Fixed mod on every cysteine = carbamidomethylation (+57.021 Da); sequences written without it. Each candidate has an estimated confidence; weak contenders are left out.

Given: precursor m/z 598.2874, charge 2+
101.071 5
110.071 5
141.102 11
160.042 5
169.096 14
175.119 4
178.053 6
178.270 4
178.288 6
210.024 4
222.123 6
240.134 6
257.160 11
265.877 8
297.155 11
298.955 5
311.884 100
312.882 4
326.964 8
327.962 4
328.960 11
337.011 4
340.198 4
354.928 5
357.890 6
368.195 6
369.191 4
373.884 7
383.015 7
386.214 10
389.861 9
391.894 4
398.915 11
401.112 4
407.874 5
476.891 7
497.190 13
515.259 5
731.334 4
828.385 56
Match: APAQPSEEGPGR
Estimated probability: 0.99
Modifications: none; Chemical formula: C49H78N16O19; Mass error: -2.2 ppm; Matched intensity: 36%; Organism: Homo sapiens; Order not fixed by the main ion series: A1-P2, S6-E7, G9-G11
Annotated peaks: 101.071 (Imm-Q), 141.102 (a2+), 169.096 (b2+), 175.119 (y1+), 222.123 (b3-H2O+), 240.134 (b3+), 297.155 (internal PAQ), 340.198 (a4+), 368.195 (b4+), 369.191 (y4-NH3+), 386.214 (y4+), 515.259 (y5+), 731.334 (y7+), 828.385 (y8+)

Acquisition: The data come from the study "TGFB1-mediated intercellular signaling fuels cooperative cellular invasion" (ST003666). organism=Homo sapiens. Conditions of this sample: material: conditioned medium; strain: follower subpopulation. Digestion enzyme: trypsin. Instrument: Thermo Orbitrap Fusion Lumos Tribrid (fragmentation by HCD).